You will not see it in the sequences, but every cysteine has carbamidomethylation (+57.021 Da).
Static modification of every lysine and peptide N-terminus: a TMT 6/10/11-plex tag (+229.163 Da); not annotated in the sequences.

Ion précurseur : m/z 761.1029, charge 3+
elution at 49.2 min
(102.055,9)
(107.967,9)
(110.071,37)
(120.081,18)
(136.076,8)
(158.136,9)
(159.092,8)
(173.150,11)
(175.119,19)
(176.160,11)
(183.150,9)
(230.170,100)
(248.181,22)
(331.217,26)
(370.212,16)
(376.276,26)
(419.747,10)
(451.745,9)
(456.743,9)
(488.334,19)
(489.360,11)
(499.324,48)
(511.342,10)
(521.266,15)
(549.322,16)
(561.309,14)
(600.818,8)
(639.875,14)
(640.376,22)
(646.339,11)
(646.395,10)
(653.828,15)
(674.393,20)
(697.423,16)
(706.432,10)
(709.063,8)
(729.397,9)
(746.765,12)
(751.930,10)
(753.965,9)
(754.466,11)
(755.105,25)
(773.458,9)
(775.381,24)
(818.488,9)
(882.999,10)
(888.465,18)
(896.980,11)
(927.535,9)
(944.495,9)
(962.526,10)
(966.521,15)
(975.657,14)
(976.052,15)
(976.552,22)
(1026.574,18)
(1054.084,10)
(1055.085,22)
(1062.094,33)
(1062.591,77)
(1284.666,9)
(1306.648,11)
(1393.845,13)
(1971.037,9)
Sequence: TWEEIPALDKELK, carrying a sodium ion in place of a proton (+21.982 Da) at an undetermined site (confidence 90%)
From protein: Maltose/maltodextrin-binding periplasmic protein (malE, P0AEX9)
Matched peaks:
102.055  imm E
159.092  imm W
230.170  intact tag
331.217  b1
376.276  y1
488.334  y4 2+
489.360  y2
646.339  b3
697.423  y8 2+
753.965  y9 2+
754.466  y9 2+ M+1
755.105  precursor-H2O 3+
775.381  b4
818.488  y10 2+
888.465  b5
896.980  b11 2+
975.657  y4
976.052  y12 2+
976.552  y12 2+ M+1
1306.648  b9
1393.845  y8

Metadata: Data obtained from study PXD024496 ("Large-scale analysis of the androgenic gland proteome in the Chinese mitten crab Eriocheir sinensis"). Origin (species): Eriocheir sinensis. Sample details: material: androgenic gland. The protease here was trypsin. The peptide ions were fragmented by HCD; the mass spectrometer was Q Exactive HF.